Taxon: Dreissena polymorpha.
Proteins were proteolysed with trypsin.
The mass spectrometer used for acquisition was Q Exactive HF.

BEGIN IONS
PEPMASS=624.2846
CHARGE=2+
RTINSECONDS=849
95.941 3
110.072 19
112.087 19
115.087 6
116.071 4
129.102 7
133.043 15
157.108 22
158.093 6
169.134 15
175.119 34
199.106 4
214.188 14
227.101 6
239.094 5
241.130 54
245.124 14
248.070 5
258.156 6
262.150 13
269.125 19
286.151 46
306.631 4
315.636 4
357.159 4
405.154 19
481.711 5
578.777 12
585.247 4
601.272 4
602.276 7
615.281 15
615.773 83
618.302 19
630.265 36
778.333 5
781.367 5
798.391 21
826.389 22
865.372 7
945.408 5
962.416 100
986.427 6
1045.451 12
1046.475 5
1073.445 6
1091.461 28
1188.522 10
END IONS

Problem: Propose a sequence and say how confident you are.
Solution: REPSC[+57.0215]PVC[+57.0215]SR (prob. 99%)

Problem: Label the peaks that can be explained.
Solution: Imm-R-17 (112.087) | Imm-C(cam) (133.043) | y1-18 (157.108) | y1-17 (158.093) | y1 (175.119) | int(EP-28) (199.106) | int(EP) (227.101) | y2-17 (245.124) | int(SC[+57.0215]) (248.070) | a2 (258.156) | y2 (262.150) | b2-17 (269.125) | b2 (286.151) | b5-18^2+ (306.631) | b5^2+ (315.636) | int(C[+57.0215]PV) (357.159) | y3-17 (405.154) | y8^2+ (481.711) | y5-17 (601.272) | prec-18^2+ (615.281) | prec-17^2+ (615.773) | y5 (618.302) | b5 (630.265) | y6 (778.333) | a7 (798.391) | b7 (826.389) | y7 (865.372) | y8 (962.416) | a9 (1045.451) | b9 (1073.445) | y9 (1091.461)

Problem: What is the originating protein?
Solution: C1q domain-containing protein (DPMN_190397, A0A9D4DU40), residues 21 to 30 (not unique: other genes encoding it, 2).

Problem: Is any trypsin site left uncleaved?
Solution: Uncut after R1; total 1.